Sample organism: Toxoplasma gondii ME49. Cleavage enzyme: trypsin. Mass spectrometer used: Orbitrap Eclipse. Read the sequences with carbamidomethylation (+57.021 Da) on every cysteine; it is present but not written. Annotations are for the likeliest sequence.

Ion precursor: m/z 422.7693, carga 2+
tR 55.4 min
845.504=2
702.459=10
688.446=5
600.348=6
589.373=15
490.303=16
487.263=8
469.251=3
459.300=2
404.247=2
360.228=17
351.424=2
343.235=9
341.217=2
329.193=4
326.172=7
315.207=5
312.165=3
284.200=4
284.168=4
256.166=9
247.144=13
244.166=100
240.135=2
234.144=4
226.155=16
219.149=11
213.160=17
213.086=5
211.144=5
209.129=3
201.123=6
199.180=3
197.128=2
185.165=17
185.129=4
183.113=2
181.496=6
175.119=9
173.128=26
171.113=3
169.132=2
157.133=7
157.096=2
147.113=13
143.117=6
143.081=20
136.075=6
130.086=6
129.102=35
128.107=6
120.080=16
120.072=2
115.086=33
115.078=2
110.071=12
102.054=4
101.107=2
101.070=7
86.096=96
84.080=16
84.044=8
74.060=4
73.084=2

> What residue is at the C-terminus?
Residue: lysine (K).

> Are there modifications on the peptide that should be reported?
No, none to report.

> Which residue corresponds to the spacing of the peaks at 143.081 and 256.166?
The observed gap, 113.085, agrees with the residue mass of leucine or isoleucine (L/I), 113.084.

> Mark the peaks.
147.113 (y1 +K); 244.166 (y2 +P); 343.235 (y3 +V); 490.303 (y4 +F); 589.373 (y5 +V); 702.459 (y6 +L); 143.081 (b2 +AA); 256.166 (b3 +L); 129.102 (y1-H2O); 130.086 (y1-NH3); 226.155 (y2-H2O); 115.086 (a2); 157.133 (AL-CO internal); 169.132 (VP-CO internal); 185.129 (AL internal); 185.165 (LV-CO internal); 197.128 (VP internal); 213.160 (LV internal); 219.149 (VF-CO internal); 247.144 (VF internal); 284.200 (ALV internal); 360.228 (LVF internal); 459.300 (LVFV internal); 84.080 (imm(K-NH3)); 86.096 (imm(L/I)); 101.107 (imm(K)); 120.080 (imm(F))

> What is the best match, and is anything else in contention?
AALVFVPK, almost certain

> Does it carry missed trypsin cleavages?
None were missed.

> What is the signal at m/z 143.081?
m/z: 143.081 | Ion: b2 | Description: the first 2 residues (AA), charge 1+

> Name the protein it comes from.
Transmembrane protein (TGME49_208360, A0A125YIZ2), residues 748 to 755.

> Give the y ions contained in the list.
y1, y2, y3, y4, y5 and y6.